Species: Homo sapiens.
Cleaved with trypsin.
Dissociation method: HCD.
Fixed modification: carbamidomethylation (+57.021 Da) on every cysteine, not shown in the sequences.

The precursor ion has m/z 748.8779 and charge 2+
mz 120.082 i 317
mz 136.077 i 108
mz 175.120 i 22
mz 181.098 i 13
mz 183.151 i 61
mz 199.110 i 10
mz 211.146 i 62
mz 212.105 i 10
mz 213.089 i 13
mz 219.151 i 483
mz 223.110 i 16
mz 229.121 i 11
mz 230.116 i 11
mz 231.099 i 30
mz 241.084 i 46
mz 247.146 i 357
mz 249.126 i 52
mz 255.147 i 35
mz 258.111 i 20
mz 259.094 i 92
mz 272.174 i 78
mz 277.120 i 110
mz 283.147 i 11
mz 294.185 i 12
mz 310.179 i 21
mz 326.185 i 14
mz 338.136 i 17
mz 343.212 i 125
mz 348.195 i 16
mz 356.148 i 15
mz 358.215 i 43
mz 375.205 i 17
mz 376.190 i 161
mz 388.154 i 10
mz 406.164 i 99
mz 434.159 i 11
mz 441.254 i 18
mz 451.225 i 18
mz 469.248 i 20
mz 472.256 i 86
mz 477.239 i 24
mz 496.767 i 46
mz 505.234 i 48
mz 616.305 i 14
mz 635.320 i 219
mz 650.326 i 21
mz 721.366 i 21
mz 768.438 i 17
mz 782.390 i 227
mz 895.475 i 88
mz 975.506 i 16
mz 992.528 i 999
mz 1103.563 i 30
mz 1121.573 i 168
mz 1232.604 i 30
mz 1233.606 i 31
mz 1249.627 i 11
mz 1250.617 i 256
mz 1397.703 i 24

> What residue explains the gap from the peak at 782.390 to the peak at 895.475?
For a gap of 113.085, the match is leucine or isoleucine (L/I), with residue mass 113.084.

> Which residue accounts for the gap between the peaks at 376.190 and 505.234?
gap=129.044; residue=glutamate (E); residue mass=129.043

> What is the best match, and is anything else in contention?
VFQ(+0.98)EPLFYEAPR
Estimated probability: 0.99

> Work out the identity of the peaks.
y1 at 175.12; y2 at 272.17; y3 at 343.21; y4 at 472.26; y5 at 635.32; y6 at 782.39; y7 at 895.48; y8 at 992.53; y8^2+ at 496.77; y9 at 1121.57; y10 at 1250.62; b2 at 247.15; b3 at 376.19; b4 at 505.23; y2-NH3 at 255.15; y3-NH3 at 326.19; y8-NH3 at 975.51; y9-H2O at 1103.56; y10-H2O at 1232.60; a2 at 219.15; a3 at 348.20; a4 at 477.24; PL-CO internal at 183.15; PL internal at 211.15; Q(+0.98)E-CO internal at 231.10; Q(+0.98)E-H2O internal at 241.08; FQ(+0.98)-CO internal at 249.13; Q(+0.98)E internal at 259.09; FQ(+0.98) internal at 277.12; Q(+0.98)EP-H2O internal at 338.14; Q(+0.98)EP internal at 356.15; PLF internal at 358.22; FQ(+0.98)E-H2O internal at 388.15; FQ(+0.98)E internal at 406.16; PLFYE internal at 650.33; PLFYEA internal at 721.37; imm F at 120.08; imm Y at 136.08; y10-H2O isotope at 1233.61

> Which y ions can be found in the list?
y1, y2, y3, y4, y5, y6, y7, y8, y9 and y10.

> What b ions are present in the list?
b2, b3 and b4.

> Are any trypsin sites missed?
No, none.